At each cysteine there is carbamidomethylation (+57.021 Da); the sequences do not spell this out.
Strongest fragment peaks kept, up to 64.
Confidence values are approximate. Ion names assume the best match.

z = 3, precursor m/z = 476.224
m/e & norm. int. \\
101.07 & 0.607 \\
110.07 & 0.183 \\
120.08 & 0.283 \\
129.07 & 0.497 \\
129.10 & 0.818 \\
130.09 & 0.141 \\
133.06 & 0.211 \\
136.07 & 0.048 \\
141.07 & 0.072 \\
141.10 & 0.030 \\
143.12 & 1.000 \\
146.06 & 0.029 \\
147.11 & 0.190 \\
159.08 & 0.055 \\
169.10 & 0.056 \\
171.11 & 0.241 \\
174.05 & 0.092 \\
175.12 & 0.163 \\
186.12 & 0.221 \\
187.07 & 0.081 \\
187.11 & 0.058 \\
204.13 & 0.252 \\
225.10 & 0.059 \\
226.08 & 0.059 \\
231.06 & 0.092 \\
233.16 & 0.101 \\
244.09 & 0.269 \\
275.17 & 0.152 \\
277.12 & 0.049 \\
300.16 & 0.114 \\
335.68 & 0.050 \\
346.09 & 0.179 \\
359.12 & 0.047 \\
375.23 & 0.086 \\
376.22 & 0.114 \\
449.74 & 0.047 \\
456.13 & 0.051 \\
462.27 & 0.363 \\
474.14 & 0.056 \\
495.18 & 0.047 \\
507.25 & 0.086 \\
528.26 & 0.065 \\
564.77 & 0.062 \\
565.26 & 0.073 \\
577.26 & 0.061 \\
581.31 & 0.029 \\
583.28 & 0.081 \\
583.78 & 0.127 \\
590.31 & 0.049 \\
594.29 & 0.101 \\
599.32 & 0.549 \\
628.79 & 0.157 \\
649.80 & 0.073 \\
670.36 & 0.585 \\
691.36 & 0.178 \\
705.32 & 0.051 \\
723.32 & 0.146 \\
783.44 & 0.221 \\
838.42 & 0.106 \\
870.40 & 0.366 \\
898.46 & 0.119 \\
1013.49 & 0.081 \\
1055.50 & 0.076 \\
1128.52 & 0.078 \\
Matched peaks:
147.11	y1 +K
204.13	y2 +G
275.17	y3 +A
376.22	y4 +T
594.29	y5 +W[Dioxidation]
723.32	y6 +E
870.40	y7 +F
528.26	y9^2+ +GK
649.80	y11^2+ +DQ
129.07	b2 +GA
244.09	b3 +D
129.10	y1-18
130.09	y1-17
186.12	y2-18
187.11	y2-17
577.26	y5-17
705.32	y6-18
583.28	y10-18^2+
583.78	y10-17^2+
226.08	b3-18
101.07	a2
495.18	internal-FEW[Dioxidation]
120.08	imm. F
Leading candidate: GADQGKFEW[Dioxidation]TAGK
Confidence: fairly high, 90%
Explained intensity: 44% | Measured neutral mass: 1425.650 Da | Order taken from the database: G1-A2, G5-K6

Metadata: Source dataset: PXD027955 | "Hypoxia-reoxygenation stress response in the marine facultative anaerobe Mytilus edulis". The sample was prepared from Mytilus edulis. Sample details: material: digestive gland mitochondria; extract: phosphoprotein enrichment; treatment: normoxic control. Proteolytic enzyme: trypsin. Recorded on Q Exactive.